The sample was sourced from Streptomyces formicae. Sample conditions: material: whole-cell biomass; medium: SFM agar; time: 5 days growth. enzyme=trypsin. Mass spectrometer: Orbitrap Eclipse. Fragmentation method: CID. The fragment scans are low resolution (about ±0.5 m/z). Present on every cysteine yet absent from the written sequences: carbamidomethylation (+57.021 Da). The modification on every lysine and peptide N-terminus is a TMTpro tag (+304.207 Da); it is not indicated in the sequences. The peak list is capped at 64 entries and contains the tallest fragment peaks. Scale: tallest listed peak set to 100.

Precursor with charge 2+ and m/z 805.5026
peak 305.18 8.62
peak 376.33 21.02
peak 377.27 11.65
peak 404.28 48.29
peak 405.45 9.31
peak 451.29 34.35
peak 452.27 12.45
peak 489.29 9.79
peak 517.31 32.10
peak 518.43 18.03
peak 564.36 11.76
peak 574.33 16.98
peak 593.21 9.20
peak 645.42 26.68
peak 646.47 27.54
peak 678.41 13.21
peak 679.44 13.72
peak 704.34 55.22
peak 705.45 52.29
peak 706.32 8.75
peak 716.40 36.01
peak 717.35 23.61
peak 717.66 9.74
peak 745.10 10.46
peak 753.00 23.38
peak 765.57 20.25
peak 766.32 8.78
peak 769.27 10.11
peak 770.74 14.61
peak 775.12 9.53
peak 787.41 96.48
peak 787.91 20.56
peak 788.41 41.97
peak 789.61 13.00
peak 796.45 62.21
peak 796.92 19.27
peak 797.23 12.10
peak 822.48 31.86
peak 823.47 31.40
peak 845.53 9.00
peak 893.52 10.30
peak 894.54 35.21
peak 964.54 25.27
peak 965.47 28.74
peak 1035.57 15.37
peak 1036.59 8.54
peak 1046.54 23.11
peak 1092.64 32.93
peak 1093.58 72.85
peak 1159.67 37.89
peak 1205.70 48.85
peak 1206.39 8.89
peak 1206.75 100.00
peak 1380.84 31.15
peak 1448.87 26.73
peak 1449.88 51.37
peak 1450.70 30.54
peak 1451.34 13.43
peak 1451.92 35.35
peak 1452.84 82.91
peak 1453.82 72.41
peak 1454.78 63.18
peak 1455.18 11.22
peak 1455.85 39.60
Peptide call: VLGAAAGSNLK with an M+1 precursor
Confidence: very likely, 90%
Modifications: only the fixed ones
Monoisotopic mass: 1607.9856 Da
Bond coverage: 10 of 10
Measured neutral mass: 1608.991 Da (M+1 peak)
Labelled peaks: 376.33: a1; 404.28: b1; 405.45: b1 isotope; 451.29: y1; 452.27: y1 isotope; 489.29: a2; 517.31: b2; 564.36: y2; 574.33: b3; 645.42: b4; 678.41: y3; 716.40: b5; 765.57: y4; 787.41: b6; 796.45: parent-H2O++; 822.48: y5; 893.52: y6; 964.54: y7; 1035.57: y8; 1036.59: y8 isotope; 1092.64: y9; 1205.70: y10